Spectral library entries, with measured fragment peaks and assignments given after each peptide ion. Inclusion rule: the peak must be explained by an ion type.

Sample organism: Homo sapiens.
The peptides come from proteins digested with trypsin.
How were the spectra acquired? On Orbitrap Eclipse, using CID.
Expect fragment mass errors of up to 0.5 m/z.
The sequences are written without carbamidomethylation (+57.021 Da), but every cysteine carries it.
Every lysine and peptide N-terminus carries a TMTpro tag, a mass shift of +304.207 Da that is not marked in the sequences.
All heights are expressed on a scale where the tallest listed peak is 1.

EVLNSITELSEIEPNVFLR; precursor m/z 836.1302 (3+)
435.27:0.150 "y3"
595.86:0.169 "b8^2+"
648.39:0.089 "y5"
652.41:0.876 "b9^2+"
686.95:0.298 "b10-H2O^2+"
695.77:0.228 "b10^2+"
745.46:1.000 "y6"
746.43:0.247 "y6 isotope"
751.38:0.539 "b11-H2O^2+"
760.61:0.157 "b11^2+ or b4"
817.12:0.809 "b12^2+"
874.51:0.624 "y7"
875.51:0.175 "y7 isotope"
881.65:0.302 "b13^2+"
960.60:0.143 "b6"
987.60:0.381 "y8"
988.67:0.118 "y8 isotope"
1036.80:0.501 "b16^2+"
1116.67:0.117 "y9"
1166.77:0.140 "b18^2+"
1190.72:0.096 "b8"
1203.66:0.111 "y10"
1303.77:0.085 "b9"
Confidence in the match: very high, 99%